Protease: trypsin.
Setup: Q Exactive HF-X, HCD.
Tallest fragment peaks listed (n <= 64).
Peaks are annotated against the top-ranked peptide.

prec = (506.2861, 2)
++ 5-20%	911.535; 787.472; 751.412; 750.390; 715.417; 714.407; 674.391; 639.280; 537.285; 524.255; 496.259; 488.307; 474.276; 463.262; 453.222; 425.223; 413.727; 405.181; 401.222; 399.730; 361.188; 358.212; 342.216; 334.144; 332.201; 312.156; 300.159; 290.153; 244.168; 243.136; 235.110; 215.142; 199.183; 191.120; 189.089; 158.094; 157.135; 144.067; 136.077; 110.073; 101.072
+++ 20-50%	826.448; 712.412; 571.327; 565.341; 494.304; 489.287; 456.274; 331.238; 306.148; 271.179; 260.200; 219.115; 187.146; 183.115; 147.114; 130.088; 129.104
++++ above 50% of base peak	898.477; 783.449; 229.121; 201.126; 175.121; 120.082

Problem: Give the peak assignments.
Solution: y1 +K at 147.114, y2 +I at 260.200, y3 +A at 331.238, y4 +Y at 494.304, y5 +A at 565.341, y6 +F at 712.412, y7 +A at 783.449, y8 +D at 898.477, b2 +LD at 229.121, b3 +A at 300.159, y1-H2O at 129.104, y1-NH3 at 130.088, a2 at 201.126, int. AF-CO at 191.120, int. AF at 219.115, int. AY at 235.110, int. AFA at 290.153, int. AYA at 306.148, int. DAF at 334.144, int. DAFA at 405.181, int. AFAY at 453.222, immonium F at 120.082, immonium Y at 136.077

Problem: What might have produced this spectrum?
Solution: LDAFAYAIK, 99%

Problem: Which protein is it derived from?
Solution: Sucrose phosphorylase (gtfA, A0AB35FY39, Leuconostoc gelidum), residues 193 to 201 (other genes whose proteins hold it: 2).

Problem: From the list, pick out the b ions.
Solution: b2 and b3.

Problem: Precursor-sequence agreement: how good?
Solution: Error +13.8 ppm vs. calculated m/z 506.2791.